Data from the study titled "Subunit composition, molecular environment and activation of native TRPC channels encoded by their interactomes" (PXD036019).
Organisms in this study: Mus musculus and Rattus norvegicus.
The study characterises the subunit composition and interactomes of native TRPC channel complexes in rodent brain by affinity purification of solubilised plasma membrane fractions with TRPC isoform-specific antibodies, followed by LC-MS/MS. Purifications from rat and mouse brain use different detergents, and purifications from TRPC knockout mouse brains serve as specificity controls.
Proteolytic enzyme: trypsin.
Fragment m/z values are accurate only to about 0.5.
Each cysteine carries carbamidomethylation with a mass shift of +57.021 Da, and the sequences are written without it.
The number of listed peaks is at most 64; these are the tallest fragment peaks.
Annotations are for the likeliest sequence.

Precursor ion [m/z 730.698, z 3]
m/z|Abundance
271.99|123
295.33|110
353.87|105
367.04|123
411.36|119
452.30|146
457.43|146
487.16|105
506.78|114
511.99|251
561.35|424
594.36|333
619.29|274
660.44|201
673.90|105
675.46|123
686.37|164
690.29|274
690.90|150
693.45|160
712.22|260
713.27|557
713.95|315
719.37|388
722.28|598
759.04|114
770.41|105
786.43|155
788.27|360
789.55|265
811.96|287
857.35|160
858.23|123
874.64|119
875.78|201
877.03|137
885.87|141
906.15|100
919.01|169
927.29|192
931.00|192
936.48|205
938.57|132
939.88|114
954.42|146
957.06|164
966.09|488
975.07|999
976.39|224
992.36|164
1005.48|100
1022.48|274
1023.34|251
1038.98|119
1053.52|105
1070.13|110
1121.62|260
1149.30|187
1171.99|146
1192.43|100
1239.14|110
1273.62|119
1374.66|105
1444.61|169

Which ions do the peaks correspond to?
594.36 [y6] | 788.27 [y8 +GH] | 1022.48 [y10 +SF] | 511.99 [y10^2] | 1121.62 [y11 +V] | 561.35 [y11^2] | 675.46 [y13^2 +LD] | 875.78 [y17^2] | 939.88 [y18^2 +Q] | 975.07 [y19^2 +A] | 1038.98 [y20^2 +K] | 770.41 [b7] | 954.42 [b9 +AL] | 885.87 [b17^2] | 713.27 [y7-18] | 966.09 [y19-18^2] | 295.33 [b3-18] | 936.48 [b9-18] | 877.03 [b17-18^2]

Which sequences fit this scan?
LKAQEAEALDVSFGHSSSSAR - firm